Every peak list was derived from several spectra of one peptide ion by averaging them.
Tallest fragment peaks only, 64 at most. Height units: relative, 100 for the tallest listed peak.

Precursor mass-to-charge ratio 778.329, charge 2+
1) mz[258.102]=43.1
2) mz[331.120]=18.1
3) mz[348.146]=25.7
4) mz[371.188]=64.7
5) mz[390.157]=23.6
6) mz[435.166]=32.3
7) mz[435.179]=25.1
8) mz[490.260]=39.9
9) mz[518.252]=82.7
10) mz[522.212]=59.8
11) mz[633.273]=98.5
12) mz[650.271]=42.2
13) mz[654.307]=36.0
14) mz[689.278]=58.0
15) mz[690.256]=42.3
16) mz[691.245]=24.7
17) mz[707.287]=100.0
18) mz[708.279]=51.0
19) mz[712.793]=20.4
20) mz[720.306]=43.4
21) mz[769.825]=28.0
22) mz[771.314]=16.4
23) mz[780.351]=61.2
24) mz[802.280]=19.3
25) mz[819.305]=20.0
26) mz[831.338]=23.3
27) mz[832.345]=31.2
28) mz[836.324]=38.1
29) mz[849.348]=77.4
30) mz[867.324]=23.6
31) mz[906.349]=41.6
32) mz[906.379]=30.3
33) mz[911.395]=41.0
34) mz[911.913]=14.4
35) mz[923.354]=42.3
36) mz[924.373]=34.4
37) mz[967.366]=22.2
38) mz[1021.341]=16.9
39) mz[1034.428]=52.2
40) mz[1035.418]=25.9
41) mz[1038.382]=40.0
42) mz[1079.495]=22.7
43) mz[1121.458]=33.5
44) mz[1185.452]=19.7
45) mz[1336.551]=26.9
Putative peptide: AADLFDSEGQSSQSN (0.99)
Modified residues: none | Chemical formula: C62H94N18O29 | Calculated mass: 1554.6434 Da | Intensity explained: 75%
Peak labels:
y3 348.146
y4 435.179
y5 522.212
y6 650.271
y7 707.287
y8 836.324
y9 923.354
y10 1038.382
y11 1185.452
b3 258.102
b4 371.188
b5 518.252
b6 633.273
b7 720.306
b8 849.348
b9 906.379
b10 1034.428
b11 1121.458
b13 1336.551
y3-NH3 331.120
y7-H2O 689.278
y7-NH3 690.256
y8-NH3 819.305
y10-NH3 1021.341
b8-H2O 831.338
a5 490.260
int. SSQS 390.157
y7 isotope 708.279
y9 isotope 924.373
b10 isotope 1035.418

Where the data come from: Material from Zea mays was analysed. The spectra were recorded with CID fragmentation.